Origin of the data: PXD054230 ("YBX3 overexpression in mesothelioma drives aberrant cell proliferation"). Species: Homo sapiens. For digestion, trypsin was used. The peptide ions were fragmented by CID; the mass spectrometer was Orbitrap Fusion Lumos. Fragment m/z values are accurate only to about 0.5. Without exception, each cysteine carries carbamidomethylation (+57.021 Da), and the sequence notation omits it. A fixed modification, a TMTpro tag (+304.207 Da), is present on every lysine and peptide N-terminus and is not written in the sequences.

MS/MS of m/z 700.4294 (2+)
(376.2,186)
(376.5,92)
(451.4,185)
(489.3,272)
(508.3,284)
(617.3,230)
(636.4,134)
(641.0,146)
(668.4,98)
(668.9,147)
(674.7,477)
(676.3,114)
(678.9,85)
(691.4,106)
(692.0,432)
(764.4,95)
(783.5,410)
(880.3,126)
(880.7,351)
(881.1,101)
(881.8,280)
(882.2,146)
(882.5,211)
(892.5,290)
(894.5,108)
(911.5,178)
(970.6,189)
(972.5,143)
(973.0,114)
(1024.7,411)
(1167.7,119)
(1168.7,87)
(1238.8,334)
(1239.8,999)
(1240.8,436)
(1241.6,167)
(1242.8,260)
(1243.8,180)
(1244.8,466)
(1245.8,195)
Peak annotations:
ion	m/z
y1	451.4
y2	508.3
y3	636.4
y4	783.5
y5	911.5
y6	1024.7
b1	376.2
b2	489.3
b3	617.3
b4	764.4
b5	892.5
y5-NH3	894.5
precursor-H2O++	691.4
Best match: ALQFQGK [secure]
Formula: C52[13C]14H108N12[15N]4O16
Monoisotopic mass: 1398.8480 Da
Cleavages seen: 6 of 6
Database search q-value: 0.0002
From protein: DNA excision repair protein ERCC-6 (ERCC6, Q03468)